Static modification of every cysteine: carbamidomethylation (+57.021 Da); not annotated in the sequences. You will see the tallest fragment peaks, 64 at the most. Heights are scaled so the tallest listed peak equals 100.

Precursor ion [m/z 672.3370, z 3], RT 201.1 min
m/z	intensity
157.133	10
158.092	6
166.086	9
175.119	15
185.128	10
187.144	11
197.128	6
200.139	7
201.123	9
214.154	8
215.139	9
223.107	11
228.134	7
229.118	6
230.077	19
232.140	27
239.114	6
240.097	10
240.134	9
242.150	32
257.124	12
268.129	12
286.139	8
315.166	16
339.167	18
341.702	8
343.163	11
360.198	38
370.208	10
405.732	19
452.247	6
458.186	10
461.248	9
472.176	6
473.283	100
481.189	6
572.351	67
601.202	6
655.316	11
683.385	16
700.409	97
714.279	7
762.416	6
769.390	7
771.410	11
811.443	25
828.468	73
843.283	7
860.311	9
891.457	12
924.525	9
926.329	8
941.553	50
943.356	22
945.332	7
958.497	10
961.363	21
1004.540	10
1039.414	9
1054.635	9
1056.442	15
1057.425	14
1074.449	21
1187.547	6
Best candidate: GGDLDCNQTILQQVLQGR (confident, 99%)
Mods: only the fixed ones
Chemical formula: C82H139N27O30S
Precursor error: -0.5 ppm
Share of listed intensity explained: 74%
Cleavages seen: 12 of 17
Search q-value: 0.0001
Order not fixed by the main ion series: G1-D3, C6-T9
Fragment annotation:
m/z 158.09: y1-NH3
m/z 175.12: y1
m/z 187.14: int. TI-CO
m/z 197.13: int. TI-H2O
m/z 200.14: int. QV-CO
m/z 201.12: int. DL-CO
m/z 214.15: int. LQ-CO
m/z 215.14: int. TI
m/z 228.13: int. QV
m/z 229.12: int. DL
m/z 230.08: b3
m/z 232.14: y2
m/z 242.15: int. LQ
m/z 257.12: int. QQ
m/z 286.14: int. GDL
m/z 315.17: a4
m/z 343.16: b4
m/z 360.20: y3
m/z 370.21: int. LQQ
m/z 458.19: b5
m/z 473.28: y4
m/z 572.35: y5
m/z 683.39: y6-NH3
m/z 700.41: y6
m/z 811.44: y7-NH3
m/z 828.47: y7
m/z 924.53: y8-NH3
m/z 941.55: y8
m/z 943.36: b9-H2O
m/z 961.36: b9
m/z 1054.64: y9
m/z 1056.44: b10-H2O
m/z 1057.43: b10-NH3
m/z 1074.45: b10

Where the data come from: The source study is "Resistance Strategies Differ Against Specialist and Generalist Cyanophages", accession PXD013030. Conditions of this sample: organism: Synechococcus; treatment: cyanophage infection. The proteins had been digested by trypsin. MS2 spectra: HCD, acquired on Q Exactive.